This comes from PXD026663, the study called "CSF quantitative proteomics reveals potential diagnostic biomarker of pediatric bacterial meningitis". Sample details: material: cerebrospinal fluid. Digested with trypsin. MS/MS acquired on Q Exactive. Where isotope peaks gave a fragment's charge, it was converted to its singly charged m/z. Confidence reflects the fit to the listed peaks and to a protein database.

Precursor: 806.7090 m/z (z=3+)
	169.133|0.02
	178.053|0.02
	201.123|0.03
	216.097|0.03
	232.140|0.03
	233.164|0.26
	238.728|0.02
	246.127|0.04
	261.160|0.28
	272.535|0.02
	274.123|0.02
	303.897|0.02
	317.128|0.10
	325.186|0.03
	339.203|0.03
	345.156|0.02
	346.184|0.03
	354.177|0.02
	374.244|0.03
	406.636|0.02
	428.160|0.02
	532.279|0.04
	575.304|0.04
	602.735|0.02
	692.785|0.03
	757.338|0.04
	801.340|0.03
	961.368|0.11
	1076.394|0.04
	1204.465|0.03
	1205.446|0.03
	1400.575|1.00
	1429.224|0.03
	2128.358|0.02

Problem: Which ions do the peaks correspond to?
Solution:
ion	m/z
y2	232.140
y3	346.184
y7	801.340
y8	961.368
y9	1076.394
y10	1204.465
y10(2+)	602.735
y12	1400.575
y13(2+)	757.338
b2	261.160
b3	374.244
a2	233.164
internal LS	201.123
internal SQ	216.097
internal C(+57.02)I-CO	246.127
internal C(+57.02)I	274.123
internal GVC(+57.02)	317.128
internal PVQ	325.186

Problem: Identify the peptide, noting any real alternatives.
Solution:
#1 FLLSQGVC(+57.02)IPVQDC(+57.02)GC(+57.02)THNGR (prob. 0.99)

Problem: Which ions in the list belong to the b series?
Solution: b2 and b3.